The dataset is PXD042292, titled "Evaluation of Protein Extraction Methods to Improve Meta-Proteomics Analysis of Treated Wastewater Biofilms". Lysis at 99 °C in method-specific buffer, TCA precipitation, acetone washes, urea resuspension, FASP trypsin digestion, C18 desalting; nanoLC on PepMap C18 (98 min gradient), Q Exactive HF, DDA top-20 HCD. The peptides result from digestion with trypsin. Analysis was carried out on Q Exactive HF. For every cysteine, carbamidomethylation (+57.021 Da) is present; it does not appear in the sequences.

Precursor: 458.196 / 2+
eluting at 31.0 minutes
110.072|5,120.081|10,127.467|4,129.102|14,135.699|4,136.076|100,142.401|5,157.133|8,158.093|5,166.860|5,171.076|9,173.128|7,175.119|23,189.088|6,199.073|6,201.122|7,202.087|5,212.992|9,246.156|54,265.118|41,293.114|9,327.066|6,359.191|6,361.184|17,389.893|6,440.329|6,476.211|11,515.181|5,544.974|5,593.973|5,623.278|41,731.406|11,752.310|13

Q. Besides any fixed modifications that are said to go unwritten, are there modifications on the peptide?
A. No, none to report.

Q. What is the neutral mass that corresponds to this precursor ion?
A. 914.377 Da, where the mass equals 2 times (m/z − 1.00728).

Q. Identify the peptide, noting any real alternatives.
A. YEFDDAR
Probability correct: 0.99

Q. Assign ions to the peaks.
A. 120.081 imm. F, 136.076 imm. Y, 158.093 y1-NH3, 175.119 y1, 246.156 y2, 265.118 a2, 293.114 b2, 361.184 y3, 476.211 y4, 623.278 y5

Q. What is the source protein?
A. OmpA family protein (omp38, A0AAE8S0T6, Acinetobacter junii), residues 129 to 135.